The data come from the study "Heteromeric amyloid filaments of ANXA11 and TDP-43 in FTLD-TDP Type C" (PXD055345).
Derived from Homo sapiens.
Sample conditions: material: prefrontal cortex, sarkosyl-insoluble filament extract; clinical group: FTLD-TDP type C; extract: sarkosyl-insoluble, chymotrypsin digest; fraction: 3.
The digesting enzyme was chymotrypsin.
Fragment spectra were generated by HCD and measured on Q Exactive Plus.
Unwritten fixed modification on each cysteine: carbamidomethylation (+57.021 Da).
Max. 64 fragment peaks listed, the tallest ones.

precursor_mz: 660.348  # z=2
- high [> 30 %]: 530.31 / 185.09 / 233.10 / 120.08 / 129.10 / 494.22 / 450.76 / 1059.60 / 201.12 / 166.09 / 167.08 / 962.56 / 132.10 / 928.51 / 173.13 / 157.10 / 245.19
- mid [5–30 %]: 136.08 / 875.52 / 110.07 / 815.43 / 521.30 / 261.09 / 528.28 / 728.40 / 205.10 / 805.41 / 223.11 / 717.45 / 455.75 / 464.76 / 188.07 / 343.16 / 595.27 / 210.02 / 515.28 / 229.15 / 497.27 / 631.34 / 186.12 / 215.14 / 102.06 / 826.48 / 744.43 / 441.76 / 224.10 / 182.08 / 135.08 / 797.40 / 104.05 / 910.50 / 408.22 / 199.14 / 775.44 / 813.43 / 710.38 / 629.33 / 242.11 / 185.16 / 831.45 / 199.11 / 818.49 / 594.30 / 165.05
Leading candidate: EMPSGTGKTVSLL
Est. probability: 0.99
PTMs: none | Theoretical neutral mass: 1318.6803 Da | Share of listed intensity explained: 33% | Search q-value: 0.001 | Species: Homo sapiens | Residues whose order the peaks leave open: E1-M2, G5-T6, G7-S11
Interpreted peaks: 132.10 (y1), 245.19 (y2), 717.45 (y7), 875.52 (y9), 962.56 (y10), 1059.60 (y11), 530.31 (y11^2), 261.09 (b2), 521.30 (y11-H2O^2), 102.06 (a1), 233.10 (a2), 224.10 (internal PSG-H2O), 242.11 (internal PSG), 343.16 (internal PSGT), 528.28 (internal PSGTGK), 104.05 (Imm-M)